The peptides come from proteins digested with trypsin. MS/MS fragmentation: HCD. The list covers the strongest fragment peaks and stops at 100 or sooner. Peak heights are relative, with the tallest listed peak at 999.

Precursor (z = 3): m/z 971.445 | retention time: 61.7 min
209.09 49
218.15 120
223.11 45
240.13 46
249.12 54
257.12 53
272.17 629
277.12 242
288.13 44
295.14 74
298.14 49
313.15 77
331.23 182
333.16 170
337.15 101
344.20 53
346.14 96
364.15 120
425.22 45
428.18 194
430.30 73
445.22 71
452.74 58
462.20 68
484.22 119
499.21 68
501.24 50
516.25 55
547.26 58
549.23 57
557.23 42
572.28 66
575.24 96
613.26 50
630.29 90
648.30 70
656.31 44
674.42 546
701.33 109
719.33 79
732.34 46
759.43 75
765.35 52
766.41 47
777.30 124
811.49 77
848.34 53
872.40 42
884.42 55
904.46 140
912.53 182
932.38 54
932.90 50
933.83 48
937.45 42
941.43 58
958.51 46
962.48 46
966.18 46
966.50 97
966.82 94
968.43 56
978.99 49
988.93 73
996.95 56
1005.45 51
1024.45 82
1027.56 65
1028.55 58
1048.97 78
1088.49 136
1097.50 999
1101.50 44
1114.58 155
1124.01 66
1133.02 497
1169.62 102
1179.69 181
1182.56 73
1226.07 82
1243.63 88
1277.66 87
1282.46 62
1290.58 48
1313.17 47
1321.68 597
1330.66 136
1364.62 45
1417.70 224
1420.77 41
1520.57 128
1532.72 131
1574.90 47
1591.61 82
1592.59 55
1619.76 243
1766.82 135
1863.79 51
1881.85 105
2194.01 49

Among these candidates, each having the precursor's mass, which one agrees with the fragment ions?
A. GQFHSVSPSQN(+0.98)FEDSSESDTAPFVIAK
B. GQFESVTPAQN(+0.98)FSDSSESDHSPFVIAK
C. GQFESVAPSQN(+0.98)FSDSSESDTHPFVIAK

C fits best.

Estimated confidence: good, 95%
Labelled peaks: 1097.50 (y20++) | 674.42 (y6) | 1133.02 (y21++) | 1619.76 (y15) | 277.12 (int. FE) | 1417.70 (y13) | 428.18 (int. PSQN(+0.98)) | 912.53 (y8) | 331.23 (y3) | 333.16 (b3) | 1114.58 (y10) | 1330.66 (y12) | 1088.49 (y20-H2O++) | 1766.82 (y16) | 1532.72 (y14) | 364.15 (int. FES) | 218.15 (y2) | 701.33 (b7-H2O) | 1881.85 (y17) | 346.14 (int. FES-H2O) | 575.24 (int. PSQN(+0.98)F) | 630.29 (b6-H2O) | 1243.63 (y11) | 1226.07 (y23++) | 719.33 (b7) | 1048.97 (y19++) | 811.49 (y7) | 313.15 (int. PSQ) | 295.14 (int. PSQ-H2O) | 1182.56 (y22++) | 430.30 (y4) | 648.30 (b6) | 462.20 (b4) | 1124.01 (y21-H2O++) | 1027.56 (y9) | 941.43 (y17++) | 549.23 (b5) | 996.95 (y18-NH3++) | 249.12 (int. FE-CO) | 344.20 (int. PFV) | 1005.45 (y18++) | 2194.01 (y20) | 1290.58 (y24++)